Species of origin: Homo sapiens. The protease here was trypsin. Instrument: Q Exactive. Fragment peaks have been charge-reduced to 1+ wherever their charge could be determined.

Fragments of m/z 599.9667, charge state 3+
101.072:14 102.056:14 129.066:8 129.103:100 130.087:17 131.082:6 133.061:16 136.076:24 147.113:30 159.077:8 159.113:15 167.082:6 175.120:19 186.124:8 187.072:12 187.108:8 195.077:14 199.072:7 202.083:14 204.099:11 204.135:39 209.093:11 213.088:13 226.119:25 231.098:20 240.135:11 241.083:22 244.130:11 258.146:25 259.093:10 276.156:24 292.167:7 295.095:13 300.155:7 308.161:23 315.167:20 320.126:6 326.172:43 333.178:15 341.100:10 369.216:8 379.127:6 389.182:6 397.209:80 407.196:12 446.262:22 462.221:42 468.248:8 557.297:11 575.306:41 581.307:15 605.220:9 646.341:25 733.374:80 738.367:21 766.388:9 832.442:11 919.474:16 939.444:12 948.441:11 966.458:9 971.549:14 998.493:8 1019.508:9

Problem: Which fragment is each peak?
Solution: 101.07 -> immonium Q | 102.06 -> immonium E | 129.10 -> y1-H2O | 130.09 -> y1-NH3 | 136.08 -> immonium Y | 147.11 -> y1 | 204.10 -> b3^2+ | 226.12 -> b2-H2O | 244.13 -> b2 | 258.15 -> y2-H2O | 276.16 -> y2 | 300.16 -> internal IGE | 315.17 -> internal QSV | 389.18 -> b3-H2O | 407.20 -> b3 | 462.22 -> y4 | 557.30 -> y5-H2O | 575.31 -> y5 | 646.34 -> y6 | 733.37 -> y7 | 832.44 -> y8 | 919.47 -> y9 | 948.44 -> b8-H2O | 966.46 -> b8

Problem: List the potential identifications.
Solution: DKYKDTQSVSAIGEEK
ID confidence: confident, 99%